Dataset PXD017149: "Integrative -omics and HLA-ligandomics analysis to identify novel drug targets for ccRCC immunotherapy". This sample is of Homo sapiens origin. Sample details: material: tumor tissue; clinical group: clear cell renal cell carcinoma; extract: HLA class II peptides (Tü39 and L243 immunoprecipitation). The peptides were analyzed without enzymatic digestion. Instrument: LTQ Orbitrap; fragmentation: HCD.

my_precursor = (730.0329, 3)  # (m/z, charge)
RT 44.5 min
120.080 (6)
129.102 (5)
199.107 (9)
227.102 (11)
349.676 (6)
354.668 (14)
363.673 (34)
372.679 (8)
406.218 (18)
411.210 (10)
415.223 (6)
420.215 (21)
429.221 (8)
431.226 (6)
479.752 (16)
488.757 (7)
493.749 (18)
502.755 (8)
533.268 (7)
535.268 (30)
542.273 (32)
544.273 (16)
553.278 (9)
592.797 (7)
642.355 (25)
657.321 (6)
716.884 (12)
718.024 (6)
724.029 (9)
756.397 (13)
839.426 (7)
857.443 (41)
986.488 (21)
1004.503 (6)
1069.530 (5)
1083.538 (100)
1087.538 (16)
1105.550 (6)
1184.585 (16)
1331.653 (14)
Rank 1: EPHRHSIFTPETNPRAGLE
Estimated confidence: 99%
Mods: none; Molecular formula: C95H146N30O30; Calculated mass: 2187.0821 Da; Precursor error: -2.4 ppm; Explained intensity: 71%; Bonds covered: 10 of 18; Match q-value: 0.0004; Protein: Plasminogen (PLG, P00747); Organism: Homo sapiens
Matched peaks:
y6+: 642.36
y7+: 756.40
y9+: 986.49
y9++: 493.75
y10+: 1083.54
y10++: 542.27
y11+: 1184.59
y11++: 592.80
b2+: 227.10
b5+: 657.32
b6++: 372.68
b7++: 429.22
b8+: 1004.50
b8++: 502.76
b9+: 1105.55
b9++: 553.28
b11+: 1331.65
y10-H2O++: 533.27
b6-H2O++: 363.67
b7-H2O+: 839.43
b7-H2O++: 420.22
b9-H2O+: 1087.54
b9-H2O++: 544.27
a2+: 199.11
precursor-H2O+++: 724.03
internal HRH: 431.23
imm F: 120.08